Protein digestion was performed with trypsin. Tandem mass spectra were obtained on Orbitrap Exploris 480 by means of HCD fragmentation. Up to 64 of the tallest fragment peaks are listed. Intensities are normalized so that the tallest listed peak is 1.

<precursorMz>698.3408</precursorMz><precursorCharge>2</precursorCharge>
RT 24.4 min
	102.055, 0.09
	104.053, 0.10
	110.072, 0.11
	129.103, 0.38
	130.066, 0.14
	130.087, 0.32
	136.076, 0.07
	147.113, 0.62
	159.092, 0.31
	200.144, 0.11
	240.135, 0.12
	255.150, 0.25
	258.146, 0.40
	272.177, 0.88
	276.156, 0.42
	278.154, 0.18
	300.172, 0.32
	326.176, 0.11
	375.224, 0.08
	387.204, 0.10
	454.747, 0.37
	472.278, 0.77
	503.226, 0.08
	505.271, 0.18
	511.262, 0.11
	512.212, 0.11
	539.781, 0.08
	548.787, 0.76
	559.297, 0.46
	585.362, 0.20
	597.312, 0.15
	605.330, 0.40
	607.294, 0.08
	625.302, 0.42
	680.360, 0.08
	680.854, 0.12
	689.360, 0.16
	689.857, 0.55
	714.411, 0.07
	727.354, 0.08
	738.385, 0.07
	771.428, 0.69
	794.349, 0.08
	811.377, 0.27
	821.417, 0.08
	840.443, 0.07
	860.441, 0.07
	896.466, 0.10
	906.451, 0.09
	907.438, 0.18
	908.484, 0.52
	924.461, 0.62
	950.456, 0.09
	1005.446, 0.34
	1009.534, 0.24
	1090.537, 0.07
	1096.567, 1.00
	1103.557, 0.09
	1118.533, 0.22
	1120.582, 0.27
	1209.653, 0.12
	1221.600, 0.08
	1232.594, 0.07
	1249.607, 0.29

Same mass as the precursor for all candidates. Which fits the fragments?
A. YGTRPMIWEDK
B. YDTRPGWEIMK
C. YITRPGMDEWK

Answer B: YDTRPGWEIMK.

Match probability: 99%
Peaks accounted for:
y1 147.113
y2 278.154
y7 860.441
y9++ 559.297
b8 1005.446
b8++ 503.226
b9 1118.533
y1-H2O 129.103
y1-NH3 130.087
a9 1090.537
imm. E 102.055
imm. M 104.053
imm. Y 136.076
imm. W 159.092